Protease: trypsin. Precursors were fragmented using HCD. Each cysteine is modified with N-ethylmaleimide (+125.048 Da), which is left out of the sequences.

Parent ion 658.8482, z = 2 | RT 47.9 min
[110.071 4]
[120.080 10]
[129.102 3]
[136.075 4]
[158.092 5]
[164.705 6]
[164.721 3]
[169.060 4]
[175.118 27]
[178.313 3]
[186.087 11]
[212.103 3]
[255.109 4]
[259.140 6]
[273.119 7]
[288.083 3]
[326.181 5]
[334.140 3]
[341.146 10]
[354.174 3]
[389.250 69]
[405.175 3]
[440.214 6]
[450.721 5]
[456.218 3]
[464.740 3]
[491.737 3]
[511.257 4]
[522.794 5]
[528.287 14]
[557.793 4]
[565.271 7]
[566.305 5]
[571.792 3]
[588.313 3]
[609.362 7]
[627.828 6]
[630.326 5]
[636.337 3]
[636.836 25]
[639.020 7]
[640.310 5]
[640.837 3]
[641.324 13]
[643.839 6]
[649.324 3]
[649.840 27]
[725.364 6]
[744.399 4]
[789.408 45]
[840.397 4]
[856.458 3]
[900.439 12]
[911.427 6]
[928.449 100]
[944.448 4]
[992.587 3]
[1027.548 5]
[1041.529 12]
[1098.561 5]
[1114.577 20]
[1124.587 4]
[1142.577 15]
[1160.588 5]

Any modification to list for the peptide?
No, nothing to report.

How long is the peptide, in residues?
Its length is 12 residues.

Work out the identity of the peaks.
- 175.118: y(1) +R
- 389.250: y(3) +LT
- 789.408: y(7)
- 522.794: y(9)++ +VR
- 566.305: y(10)++ +S
- 186.087: b(2) +GQ
- 273.119: b(3) +S
- 528.287: b(5) +VR
- 928.449: b(9)
- 1041.529: b(10) +L
- 1142.577: b(11) +T
- 571.792: b(11)++
- 259.140: y(2)-NH3
- 464.740: y(8)-NH3++
- 1027.548: y(9)-NH3
- 1114.577: y(10)-NH3
- 557.793: y(10)-NH3++
- 169.060: b(2)-NH3
- 255.109: b(3)-H2O
- 354.174: b(4)-H2O
- 511.257: b(5)-NH3
- 911.427: b(9)-NH3
- 158.092: a(2)
- 649.840: precursor-H2O++

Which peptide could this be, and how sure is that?
GQSVRPTSDLTR, very high

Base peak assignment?
mz=928.449; ion=b(9); description=the first 9 residues (GQSVRPTSD), charge 1+